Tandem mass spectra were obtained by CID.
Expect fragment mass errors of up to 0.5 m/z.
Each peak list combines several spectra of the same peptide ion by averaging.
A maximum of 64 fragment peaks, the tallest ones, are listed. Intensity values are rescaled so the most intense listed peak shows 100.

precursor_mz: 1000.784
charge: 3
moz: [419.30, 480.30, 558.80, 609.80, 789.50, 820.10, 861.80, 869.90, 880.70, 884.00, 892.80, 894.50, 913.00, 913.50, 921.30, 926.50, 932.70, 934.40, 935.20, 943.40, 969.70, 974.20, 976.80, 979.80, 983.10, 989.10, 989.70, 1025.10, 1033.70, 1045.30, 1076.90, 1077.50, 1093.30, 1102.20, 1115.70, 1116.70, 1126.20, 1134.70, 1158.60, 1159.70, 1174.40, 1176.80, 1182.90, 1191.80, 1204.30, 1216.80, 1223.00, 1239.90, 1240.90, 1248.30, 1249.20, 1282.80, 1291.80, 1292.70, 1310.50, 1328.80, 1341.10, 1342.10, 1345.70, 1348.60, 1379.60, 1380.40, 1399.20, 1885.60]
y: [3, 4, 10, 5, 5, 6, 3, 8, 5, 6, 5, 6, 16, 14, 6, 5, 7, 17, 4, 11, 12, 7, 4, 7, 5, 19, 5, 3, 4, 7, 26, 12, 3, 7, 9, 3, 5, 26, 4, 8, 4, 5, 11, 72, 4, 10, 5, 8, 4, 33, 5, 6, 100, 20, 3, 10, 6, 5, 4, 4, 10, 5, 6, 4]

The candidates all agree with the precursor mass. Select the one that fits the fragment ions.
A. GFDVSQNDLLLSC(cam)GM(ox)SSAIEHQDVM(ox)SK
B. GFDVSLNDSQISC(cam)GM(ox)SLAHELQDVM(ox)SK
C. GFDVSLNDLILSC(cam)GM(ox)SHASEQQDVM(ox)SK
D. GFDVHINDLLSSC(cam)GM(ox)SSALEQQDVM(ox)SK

Option: B; peptide: GFDVSLNDSQISC(cam)GM(ox)SLAHELQDVM(ox)SK.

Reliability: 99%
Assigned peaks: 1291.80 is y23^2; 1191.80 is y21^2; 1248.30 is y22^2; 1076.90 is y19^2; 1134.70 is y20^2; 913.00 is y16^2; 969.70 is y17^2; 1182.90 is y21-H2O^2 or y21-NH3^2; 1159.70 is b11-NH3; 1239.90 is y22-NH3^2; 1341.10 is y24^2; 789.50 is y14^2; 1158.60 is b11-H2O; 1033.70 is y18^2; 480.30 is y4; 1310.50 is b24^2; 419.30 is b4